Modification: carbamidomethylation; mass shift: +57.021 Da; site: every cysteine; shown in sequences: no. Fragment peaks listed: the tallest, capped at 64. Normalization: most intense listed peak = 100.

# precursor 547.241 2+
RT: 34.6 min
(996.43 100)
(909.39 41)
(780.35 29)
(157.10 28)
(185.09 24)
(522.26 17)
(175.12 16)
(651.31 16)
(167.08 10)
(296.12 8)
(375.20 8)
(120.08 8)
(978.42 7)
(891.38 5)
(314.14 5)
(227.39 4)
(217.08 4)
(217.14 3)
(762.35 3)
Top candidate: PSEEEFAER
ID confidence: 99%
Modifications: none | Chemical formula: C46H68N12O19 | Theoretical neutral mass: 1092.4724 Da | Share of listed intensity explained: 98% | Backbone bonds with an ion: 7 of 8 | Protein: Ribonuclease E (rne, P21513) | Residues: 513-521 | Protein's organism: Escherichia coli | Measured neutral mass: 1092.467 Da | Termini: one end was not made by the enzyme | Residues the ladder does not order: A7-E8
Fragment assignments:
mz,ion
120.08,imm. F
157.10,a2+
167.08,b2-H2O+
175.12,y1+
185.09,b2+
217.08,internal SE
296.12,b3-H2O+
314.14,b3+
375.20,y3+
522.26,y4+
651.31,y5+
762.35,y6-H2O+
780.35,y6+
891.38,y7-H2O+
909.39,y7+
978.42,y8-H2O+
996.43,y8+

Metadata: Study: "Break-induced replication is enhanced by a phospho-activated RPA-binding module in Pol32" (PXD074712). The study's record names Escherichia coli and Saccharomyces cerevisiae. Sample conditions: material: recombinant Trx-Pol32 RBM (aa 248-264) fusion protein expressed in E. coli; treatment: in vitro kinase reaction with TAP-tagged Rim11. Protease: trypsin. Run on Orbitrap Exploris 480, fragmented with HCD.